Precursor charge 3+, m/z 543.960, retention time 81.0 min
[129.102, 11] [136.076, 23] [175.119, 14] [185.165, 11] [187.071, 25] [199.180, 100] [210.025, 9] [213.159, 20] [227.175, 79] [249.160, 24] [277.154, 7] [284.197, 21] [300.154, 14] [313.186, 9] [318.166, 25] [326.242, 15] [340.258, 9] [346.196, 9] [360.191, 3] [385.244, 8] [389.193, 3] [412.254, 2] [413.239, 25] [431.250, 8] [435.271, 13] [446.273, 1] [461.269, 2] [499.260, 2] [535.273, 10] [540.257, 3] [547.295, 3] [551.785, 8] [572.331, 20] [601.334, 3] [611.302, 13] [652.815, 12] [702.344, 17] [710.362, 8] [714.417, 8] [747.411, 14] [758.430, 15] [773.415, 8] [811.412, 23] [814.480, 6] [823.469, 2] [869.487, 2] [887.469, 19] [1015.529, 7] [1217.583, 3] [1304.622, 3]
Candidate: IIVSDSQESVHFLR
Chance of being right: 0.99
Formula: C72H116N20O23; Intensity explained: 51%; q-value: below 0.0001; Source protein: Splicing factor 3B subunit 3 (teg-4, O44985); Protein positions: 1003-1016; Organism: Caenorhabditis elegans
Fragment annotation: 175.119 -> y1; 435.271 -> y3; 572.331 -> y4; 758.430 -> y6; 887.469 -> y7; 1015.529 -> y8; 551.785 -> y9++; 1217.583 -> y10; 1304.622 -> y11; 652.815 -> y11++; 702.344 -> y12++; 227.175 -> b2; 326.242 -> b3; 499.260 -> y8-H2O++; 199.180 -> a2; 185.165 -> internal-IV-CO; 213.159 -> internal-IV

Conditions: Species sampled: Caenorhabditis elegans. About 4000 worms per sample lysed with a TissueLyser II, in-solution tryptic digestion, micro-SPE clean-up, LC-MS/MS on a Q Exactive. Conditions of this sample: material: whole worms; extract: tryptic digest of worm lysate. Cleaved with trypsin. Acquisition instrument: Q Exactive.